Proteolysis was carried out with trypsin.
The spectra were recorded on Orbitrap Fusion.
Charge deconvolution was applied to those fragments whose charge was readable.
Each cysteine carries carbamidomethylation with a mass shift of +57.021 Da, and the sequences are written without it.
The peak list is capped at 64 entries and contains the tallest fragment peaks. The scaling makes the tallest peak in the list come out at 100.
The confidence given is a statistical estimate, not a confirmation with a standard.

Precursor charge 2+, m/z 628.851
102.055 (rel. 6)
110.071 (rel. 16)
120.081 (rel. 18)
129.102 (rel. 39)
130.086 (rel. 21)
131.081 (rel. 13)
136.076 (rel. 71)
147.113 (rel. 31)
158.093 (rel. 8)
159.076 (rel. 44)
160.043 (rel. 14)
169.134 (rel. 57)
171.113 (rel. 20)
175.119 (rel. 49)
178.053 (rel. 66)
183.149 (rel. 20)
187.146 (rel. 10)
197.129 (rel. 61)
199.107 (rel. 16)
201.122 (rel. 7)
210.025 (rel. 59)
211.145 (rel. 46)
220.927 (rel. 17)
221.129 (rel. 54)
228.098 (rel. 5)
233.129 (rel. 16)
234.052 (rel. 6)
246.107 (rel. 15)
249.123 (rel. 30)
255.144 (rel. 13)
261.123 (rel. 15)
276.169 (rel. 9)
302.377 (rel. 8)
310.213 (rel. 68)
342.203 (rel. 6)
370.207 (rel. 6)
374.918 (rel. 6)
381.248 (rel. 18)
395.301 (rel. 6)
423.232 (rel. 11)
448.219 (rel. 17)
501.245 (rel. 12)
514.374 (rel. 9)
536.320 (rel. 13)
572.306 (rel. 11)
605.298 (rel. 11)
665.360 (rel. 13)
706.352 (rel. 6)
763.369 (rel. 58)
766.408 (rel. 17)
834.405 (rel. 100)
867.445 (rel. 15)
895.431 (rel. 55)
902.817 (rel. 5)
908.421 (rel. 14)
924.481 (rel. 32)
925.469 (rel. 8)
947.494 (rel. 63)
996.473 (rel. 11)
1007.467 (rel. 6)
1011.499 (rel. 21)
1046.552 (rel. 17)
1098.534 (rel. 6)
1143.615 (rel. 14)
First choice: IPVIAGTGANSTR - very high, 99%
Formula: C53H93N17O18 | Calculated monoisotopic mass: 1255.6884 Da | Share of listed intensity explained: 32% | Backbone bonds with an ion: 9 of 12 | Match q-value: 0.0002 | Observed mass: 1255.687 Da | Order taken from the database: G8-S11
Ions assigned: 175.119 y1, 276.169 y2, 605.298 y6, 706.352 y7, 763.369 y8, 834.405 y9, 947.494 y10, 1046.552 y11, 1143.615 y12, 572.306 y12++, 211.145 b2, 310.213 b3, 158.093 y1-NH3, 183.149 a2, 381.248 internal PVIA